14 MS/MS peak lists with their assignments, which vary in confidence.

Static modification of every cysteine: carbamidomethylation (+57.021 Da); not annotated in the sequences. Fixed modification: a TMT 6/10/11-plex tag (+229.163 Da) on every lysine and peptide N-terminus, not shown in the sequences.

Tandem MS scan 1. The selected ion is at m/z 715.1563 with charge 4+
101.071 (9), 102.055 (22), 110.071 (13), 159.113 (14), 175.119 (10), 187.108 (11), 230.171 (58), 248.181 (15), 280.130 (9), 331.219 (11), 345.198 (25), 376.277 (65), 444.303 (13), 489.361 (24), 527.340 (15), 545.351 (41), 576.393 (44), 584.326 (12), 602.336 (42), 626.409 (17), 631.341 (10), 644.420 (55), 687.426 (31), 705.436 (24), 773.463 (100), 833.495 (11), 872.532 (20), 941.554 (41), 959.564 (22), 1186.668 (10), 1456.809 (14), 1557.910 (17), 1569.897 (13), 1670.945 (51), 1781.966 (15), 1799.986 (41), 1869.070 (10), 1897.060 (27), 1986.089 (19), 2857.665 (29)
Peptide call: TLTVEVSVETIRNPQQQESLK (secure, 99%)
Mods: only the fixed ones | Mass error: -0.0 ppm | Cleavages seen: 19 of 20 | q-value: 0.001
Annotation:
ion	m/z
y1	376.277
y2	489.361
y3	576.393
y4	705.436
y5	833.495
y8	1186.668
y10	1456.809
y11	1569.897
y12	1670.945
y13	1799.986
y15	1986.089
b1	331.219
b2	444.303
b3	545.351
b4	644.420
b5	773.463
b6	872.532
b7	959.564
b12	1557.910
b15	1897.060
y4-H2O	687.426
y13-H2O	1781.966
b3-H2O	527.340
b4-H2O	626.409
b7-H2O	941.554
a15	1869.070
internal-VS-CO	159.113
internal-VS	187.108
Q immonium	101.071
E immonium	102.055
intact tag	230.171

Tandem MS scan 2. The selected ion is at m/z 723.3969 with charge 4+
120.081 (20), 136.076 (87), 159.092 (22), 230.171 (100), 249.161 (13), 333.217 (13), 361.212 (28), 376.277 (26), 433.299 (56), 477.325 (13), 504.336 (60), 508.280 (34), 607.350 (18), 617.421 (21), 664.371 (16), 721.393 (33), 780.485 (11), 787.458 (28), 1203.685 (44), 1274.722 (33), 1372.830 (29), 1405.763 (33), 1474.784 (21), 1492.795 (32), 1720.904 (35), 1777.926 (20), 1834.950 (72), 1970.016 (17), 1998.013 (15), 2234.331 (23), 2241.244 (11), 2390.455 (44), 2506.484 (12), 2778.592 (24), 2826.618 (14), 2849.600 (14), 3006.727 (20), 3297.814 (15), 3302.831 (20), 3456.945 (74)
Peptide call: IMKGEADAMSLDGGYLYIAGK (secure, 98%)
Mods: only the fixed ones | Mass error: -0.1 ppm | Cleavages seen: 13 of 20 | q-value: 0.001
Annotation:
ion	m/z
y1	376.277
y2	433.299
y3	504.336
y4	617.421
y5	780.485
b7	1203.685
b8	1274.722
b9	1405.763
b10	1492.795
b12	1720.904
b13	1777.926
b14	1834.950
b15	1998.013
b10-H2O	1474.784
a15	1970.016
Y immonium	136.076
intact tag	230.171

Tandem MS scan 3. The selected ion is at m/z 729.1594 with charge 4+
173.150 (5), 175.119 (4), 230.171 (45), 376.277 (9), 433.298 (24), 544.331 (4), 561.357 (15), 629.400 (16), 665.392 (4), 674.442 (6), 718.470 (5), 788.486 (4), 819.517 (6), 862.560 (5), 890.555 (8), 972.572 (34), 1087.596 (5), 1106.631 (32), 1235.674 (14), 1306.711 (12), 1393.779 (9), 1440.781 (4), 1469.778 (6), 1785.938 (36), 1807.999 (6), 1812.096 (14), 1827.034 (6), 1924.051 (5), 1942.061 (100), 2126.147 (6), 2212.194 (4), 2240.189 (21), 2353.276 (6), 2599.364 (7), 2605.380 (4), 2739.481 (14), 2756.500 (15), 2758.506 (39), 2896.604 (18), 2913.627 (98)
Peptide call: MKTATDEAYKDPSNLQGK (secure, 99%)
Mods: only the fixed ones | Mass error: -0.1 ppm | Cleavages seen: 14 of 17 | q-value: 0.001
Annotation:
ion	m/z
y1	376.277
y2	433.298
y3	561.357
y4	674.442
y5	788.486
y7	972.572
y8	1087.596
y12	1807.999
b2	718.470
b3	819.517
b4	890.555
b6	1106.631
b7	1235.674
b8	1306.711
b9	1469.778
b10	1827.034
b11	1942.061
b13	2126.147
b14	2240.189
b15	2353.276
y3-NH3	544.331
b11-H2O	1924.051
a4	862.560
a14	2212.194
precursor	2913.627
intact tag	230.171

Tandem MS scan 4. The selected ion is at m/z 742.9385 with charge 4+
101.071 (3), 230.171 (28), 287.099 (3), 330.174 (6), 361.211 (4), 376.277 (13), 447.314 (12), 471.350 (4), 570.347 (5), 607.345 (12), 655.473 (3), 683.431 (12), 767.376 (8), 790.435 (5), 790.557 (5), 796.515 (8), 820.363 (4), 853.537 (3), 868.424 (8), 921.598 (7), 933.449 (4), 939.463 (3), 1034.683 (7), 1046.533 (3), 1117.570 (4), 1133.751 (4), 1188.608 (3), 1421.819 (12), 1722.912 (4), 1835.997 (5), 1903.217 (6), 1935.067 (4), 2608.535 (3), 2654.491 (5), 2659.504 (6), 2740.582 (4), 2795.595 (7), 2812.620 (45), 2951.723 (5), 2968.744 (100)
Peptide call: MTTTSSVEGKQNLVIMGKK (probable, 90%)
Mods: only the fixed ones | Mass error: -0.8 ppm | Cleavages seen: 8 of 18 | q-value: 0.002
Annotation:
ion	m/z
y1	376.277
y3	790.557
y4	921.598
y5	1034.683
y6	1133.751
y11	1903.217
y18	2608.535
b1	361.211
b12	1722.912
b13	1835.997
b14	1935.067
precursor	2968.744
Q immonium	101.071
intact tag	230.171

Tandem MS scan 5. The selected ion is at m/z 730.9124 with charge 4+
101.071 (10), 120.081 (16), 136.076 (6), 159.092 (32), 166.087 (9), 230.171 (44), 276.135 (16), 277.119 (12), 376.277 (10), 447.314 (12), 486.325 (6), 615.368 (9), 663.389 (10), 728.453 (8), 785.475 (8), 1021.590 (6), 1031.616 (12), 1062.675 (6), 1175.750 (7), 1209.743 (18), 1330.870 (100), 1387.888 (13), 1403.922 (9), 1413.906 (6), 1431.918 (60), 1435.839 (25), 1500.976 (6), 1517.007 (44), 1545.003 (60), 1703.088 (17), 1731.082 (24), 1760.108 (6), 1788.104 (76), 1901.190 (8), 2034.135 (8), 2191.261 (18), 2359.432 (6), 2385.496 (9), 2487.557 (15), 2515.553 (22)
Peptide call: FGKLSAFPEPPEDGTLLSEAK (probable, 90%)
Mods: only the fixed ones | Mass error: +0.1 ppm | Cleavages seen: 6 of 20 | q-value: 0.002
Annotation:
ion	m/z
y1	376.277
y2	447.314
y4	663.389
b6	1062.675
b7	1209.743
b9	1435.839
F immonium	120.081
intact tag	230.171

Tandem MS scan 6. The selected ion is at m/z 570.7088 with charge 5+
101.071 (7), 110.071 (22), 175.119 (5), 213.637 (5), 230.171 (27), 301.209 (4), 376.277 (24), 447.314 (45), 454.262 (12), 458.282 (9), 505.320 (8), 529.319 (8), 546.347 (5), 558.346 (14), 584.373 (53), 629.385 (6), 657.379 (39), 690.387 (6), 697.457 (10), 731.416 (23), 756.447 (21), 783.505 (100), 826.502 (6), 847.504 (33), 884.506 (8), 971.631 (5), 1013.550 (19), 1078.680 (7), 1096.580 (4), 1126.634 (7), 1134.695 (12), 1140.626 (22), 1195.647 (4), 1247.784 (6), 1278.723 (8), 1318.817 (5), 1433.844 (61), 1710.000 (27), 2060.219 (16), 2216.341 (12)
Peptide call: SHLGPKPFGCDVCGKEFAR (probable, 90%)
Mods: only the fixed ones | Mass error: -0.3 ppm | Cleavages seen: 5 of 18 | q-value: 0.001
Annotation:
ion	m/z
y1	175.119
y7	1096.580
y8	1195.647
b2	454.262
b6	1078.680
H immonium	110.071
intact tag	230.171

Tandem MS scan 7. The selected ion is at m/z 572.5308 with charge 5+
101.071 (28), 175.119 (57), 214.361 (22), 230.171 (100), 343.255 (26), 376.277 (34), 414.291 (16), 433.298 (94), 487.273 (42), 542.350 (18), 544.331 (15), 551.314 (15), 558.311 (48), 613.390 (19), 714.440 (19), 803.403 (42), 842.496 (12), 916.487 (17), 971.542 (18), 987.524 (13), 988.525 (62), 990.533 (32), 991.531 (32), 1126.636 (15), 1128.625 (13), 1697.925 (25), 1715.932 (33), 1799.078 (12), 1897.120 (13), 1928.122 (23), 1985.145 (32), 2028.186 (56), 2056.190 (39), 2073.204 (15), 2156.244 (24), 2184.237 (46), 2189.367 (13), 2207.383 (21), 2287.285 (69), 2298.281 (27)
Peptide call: AEGAQNQGKKVEGAQNQGK (secure, 99%)
Mods: only the fixed ones | Mass error: -0.2 ppm | Cleavages seen: 10 of 18 | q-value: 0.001
Annotation:
ion	m/z
y1	376.277
y2	433.298
b3	487.273
b4	558.311
b11	1799.078
b12	1928.122
b13	1985.145
b14	2056.190
b15	2184.237
b16	2298.281
y3-NH3	544.331
y14-NH3	2156.244
a14	2028.186
Q immonium	101.071
intact tag	230.171

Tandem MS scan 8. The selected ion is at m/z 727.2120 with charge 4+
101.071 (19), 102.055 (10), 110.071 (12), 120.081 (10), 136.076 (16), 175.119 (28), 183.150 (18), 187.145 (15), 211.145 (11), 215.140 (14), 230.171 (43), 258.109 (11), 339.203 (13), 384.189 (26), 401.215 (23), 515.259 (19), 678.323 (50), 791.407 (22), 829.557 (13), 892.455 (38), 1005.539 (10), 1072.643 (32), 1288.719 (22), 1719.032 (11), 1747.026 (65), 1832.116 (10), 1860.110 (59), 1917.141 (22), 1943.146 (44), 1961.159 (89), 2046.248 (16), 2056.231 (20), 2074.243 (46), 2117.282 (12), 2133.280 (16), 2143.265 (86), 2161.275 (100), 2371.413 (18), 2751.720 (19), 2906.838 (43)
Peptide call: not identified

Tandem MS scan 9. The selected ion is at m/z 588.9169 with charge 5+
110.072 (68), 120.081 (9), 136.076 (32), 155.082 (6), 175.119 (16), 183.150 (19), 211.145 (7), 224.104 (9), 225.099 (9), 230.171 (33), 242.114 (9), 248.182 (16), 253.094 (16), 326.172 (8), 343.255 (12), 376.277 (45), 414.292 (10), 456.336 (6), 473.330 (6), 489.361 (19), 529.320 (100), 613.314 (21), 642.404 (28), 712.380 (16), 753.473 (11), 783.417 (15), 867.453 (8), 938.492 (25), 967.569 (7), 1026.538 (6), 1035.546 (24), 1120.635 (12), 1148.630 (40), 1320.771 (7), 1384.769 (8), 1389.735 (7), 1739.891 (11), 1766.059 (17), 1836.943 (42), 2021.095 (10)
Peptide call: IADIPIDHPSCSKQHAVFQYR (secure, 99%)
Mods: only the fixed ones | Mass error: -0.0 ppm | Cleavages seen: 12 of 20 | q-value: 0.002
Annotation:
ion	m/z
y1	175.119
y4	613.314
y5	712.380
y6	783.417
y12	1739.891
y13	1836.943
b1	343.255
b2	414.292
b3	529.320
b4	642.404
b7	967.569
b14	2021.095
internal-IP-CO	183.150
internal-IP	211.145
internal-DH-CO	225.099
internal-DH	253.094
internal-DIP	326.172
H immonium	110.072
F immonium	120.081
Y immonium	136.076
intact tag	230.171

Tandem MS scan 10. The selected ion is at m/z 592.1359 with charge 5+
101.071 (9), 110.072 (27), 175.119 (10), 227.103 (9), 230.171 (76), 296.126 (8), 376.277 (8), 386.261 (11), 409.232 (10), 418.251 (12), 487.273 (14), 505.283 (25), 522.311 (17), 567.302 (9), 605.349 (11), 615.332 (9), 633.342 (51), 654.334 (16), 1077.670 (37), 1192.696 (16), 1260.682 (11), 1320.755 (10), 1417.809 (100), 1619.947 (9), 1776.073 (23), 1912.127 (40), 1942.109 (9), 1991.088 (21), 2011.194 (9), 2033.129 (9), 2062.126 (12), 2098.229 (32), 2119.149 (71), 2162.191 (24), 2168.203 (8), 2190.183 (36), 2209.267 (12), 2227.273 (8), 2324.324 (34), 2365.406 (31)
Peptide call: STSQPESVHKPQDSGKAEK (secure, 99%)
Mods: only the fixed ones | Mass error: -0.2 ppm | Cleavages seen: 12 of 18 | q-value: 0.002
Annotation:
ion	m/z
y1	376.277
y6	1077.670
y7	1192.696
y8	1320.755
y9	1417.809
y11	1912.127
y12	2011.194
y13	2098.229
y14	2227.273
y15	2324.324
b2	418.251
b3	505.283
b4	633.342
y14-H2O	2209.267
b3-H2O	487.273
b4-H2O	615.332
a4	605.349
internal-PE	227.103
Q immonium	101.071
H immonium	110.072
intact tag	230.171

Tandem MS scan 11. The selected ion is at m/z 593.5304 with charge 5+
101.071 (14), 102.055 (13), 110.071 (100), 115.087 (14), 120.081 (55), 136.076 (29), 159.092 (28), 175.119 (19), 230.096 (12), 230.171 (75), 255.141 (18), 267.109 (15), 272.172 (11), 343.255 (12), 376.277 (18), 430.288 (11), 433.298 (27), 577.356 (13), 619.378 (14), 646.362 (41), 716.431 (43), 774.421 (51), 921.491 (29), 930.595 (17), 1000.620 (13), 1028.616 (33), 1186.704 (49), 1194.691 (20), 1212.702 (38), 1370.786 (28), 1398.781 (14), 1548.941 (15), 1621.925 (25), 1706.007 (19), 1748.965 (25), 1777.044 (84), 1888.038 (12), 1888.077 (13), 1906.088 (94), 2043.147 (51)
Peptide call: LSSEQFHEAASKMESTIKPR (secure, 99%)
Mods: only the fixed ones | Mass error: +0.0 ppm | Cleavages seen: 11 of 19 | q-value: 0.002
Annotation:
ion	m/z
y1	175.119
y2	272.172
y6	930.595
y11	1706.007
y12	1777.044
y13	1906.088
y14	2043.147
b1	343.255
b2	430.288
b4	646.362
b5	774.421
b6	921.491
y13-H2O	1888.077
internal-HE	267.109
Q immonium	101.071
E immonium	102.055
H immonium	110.071
F immonium	120.081
intact tag	230.171

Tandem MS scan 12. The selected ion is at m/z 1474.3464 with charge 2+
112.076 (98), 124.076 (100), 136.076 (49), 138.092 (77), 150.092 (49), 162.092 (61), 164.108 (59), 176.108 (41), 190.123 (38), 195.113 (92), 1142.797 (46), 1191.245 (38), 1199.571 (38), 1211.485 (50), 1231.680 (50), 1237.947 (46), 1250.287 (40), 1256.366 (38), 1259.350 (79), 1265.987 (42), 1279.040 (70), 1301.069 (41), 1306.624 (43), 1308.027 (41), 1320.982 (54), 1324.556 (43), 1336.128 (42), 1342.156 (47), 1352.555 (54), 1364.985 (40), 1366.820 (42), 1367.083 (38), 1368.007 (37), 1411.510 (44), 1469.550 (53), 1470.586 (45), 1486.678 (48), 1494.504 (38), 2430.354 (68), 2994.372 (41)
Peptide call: no confident match

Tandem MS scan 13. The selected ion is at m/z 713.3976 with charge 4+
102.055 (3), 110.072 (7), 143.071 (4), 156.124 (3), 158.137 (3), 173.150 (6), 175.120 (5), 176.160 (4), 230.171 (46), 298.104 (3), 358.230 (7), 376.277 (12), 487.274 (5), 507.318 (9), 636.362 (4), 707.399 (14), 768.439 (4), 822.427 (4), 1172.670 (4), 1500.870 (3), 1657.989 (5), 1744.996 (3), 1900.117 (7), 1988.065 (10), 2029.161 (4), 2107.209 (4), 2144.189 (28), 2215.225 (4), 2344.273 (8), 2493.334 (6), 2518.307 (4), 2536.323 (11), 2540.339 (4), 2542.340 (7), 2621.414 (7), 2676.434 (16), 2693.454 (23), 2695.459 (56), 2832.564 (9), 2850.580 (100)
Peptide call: QEQEAKQKLEEDAEMK (secure, 99%)
Mods: only the fixed ones | Mass error: -0.1 ppm | Cleavages seen: 11 of 15 | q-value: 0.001
Annotation:
ion	m/z
y1	376.277
y2	507.318
y3	636.362
y4	707.399
y5	822.427
y12	2107.209
b1	358.230
b2	487.274
b6	1172.670
b8	1657.989
b10	1900.117
b11	2029.161
b12	2144.189
b13	2215.225
b14	2344.273
precursor	2850.580
E immonium	102.055
intact tag	230.171

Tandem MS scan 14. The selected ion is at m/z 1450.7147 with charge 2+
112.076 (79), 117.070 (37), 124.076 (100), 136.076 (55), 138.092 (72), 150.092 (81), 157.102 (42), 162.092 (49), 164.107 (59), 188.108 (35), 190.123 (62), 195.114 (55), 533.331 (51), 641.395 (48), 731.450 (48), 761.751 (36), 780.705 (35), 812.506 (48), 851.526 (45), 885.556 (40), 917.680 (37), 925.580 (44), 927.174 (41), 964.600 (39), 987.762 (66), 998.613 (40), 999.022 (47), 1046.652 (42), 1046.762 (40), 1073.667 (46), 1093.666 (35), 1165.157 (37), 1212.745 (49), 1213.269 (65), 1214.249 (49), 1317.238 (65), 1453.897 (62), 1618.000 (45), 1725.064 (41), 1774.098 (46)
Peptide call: unidentified

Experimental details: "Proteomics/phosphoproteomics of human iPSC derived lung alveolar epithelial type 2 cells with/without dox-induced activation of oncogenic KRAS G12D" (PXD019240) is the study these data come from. The biological source of the sample is Homo sapiens. Enzyme: trypsin. Instrument | Q Exactive HF-X. The peak lists were processed by MaxQuant, which moves fragments of known charge to their 1+ m/z.